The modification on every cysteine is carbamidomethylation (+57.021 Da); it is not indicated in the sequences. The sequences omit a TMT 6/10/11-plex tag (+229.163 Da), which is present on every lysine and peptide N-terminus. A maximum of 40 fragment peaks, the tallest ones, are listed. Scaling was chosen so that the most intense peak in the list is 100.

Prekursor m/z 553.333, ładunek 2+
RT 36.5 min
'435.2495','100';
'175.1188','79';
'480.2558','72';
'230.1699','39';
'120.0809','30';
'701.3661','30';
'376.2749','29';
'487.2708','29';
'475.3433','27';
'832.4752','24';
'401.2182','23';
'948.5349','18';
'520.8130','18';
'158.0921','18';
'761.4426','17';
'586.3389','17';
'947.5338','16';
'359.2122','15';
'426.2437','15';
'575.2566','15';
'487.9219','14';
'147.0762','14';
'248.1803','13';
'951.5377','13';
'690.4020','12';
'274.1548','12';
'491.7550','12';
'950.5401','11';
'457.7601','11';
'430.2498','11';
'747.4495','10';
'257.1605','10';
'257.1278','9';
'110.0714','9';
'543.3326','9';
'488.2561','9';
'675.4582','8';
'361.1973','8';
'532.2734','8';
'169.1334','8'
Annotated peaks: 175.1188 [y1+ +R] | 747.4495 [y7+] | 359.2122 [b1+ +E] | 430.2498 [b2+ +A] | 543.3326 [b3+ +L] | 690.4020 [b4+ +F] | 761.4426 [b5+ +A] | 832.4752 [b6+ +A] | 158.0921 [y1-NH3+] | 257.1605 [y2-NH3+] | 120.0809 [immonium F] | 230.1699 [whole tag]
Best match: EALFAAVR
How sure: 99%
Modifications: only the fixed ones
Formula: C48[13C]4H85N12[15N]O13
Explained intensity: 33%
From protein: C4-dicarboxylate ABC transporter permease (DQK91_16200, A0A6P1ZH75)
Protein positions: 284-291
Neutral mass: 1104.651 Da

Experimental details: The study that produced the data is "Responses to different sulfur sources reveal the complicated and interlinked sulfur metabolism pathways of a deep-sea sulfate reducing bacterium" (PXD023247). Species: Oceanidesulfovibrio marinus. Recorded for this sample: run type: fraction series; strain: CS1; material: cells. Enzyme used for proteolysis: trypsin. Instrument = Q Exactive Plus; fragmentation = HCD.